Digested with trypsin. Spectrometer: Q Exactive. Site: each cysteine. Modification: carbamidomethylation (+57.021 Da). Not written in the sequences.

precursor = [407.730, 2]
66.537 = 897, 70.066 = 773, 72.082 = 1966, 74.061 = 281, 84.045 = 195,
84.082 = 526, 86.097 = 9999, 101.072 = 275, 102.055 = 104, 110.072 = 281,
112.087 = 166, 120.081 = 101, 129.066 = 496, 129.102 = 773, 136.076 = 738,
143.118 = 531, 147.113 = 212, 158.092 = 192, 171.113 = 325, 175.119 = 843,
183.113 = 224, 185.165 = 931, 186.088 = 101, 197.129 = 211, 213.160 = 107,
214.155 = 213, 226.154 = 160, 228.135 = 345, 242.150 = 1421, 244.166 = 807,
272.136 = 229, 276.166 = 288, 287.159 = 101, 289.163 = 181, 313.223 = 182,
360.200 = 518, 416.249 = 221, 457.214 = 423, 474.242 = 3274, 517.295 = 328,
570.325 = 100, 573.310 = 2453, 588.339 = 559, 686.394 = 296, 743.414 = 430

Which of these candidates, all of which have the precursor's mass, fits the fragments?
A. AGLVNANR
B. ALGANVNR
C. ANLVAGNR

Final answer: A, AGLVNANR. Looking at matched b and y ions, we get 10 for A, 6 for B and 4 for C.

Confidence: confident
Explained peaks: Imm-V (72.082), Imm-L/I (86.097), a_2 (101.072), Imm-R-17 (112.087), b_2 (129.066), int. GL-28 (143.118), y_1-17 (158.092), int. GL (171.113), y_1 (175.119), int. LV-28 (185.165), int. NA (186.088), int. LV (213.160), a_3 (214.155), b_3 (242.150), y_2-17 (272.136), y_5^2+ (287.159), y_2 (289.163), y_3 (360.200), y_4-17 (457.214), y_4 (474.242), y_5 (573.310), y_6 (686.394), y_7 (743.414)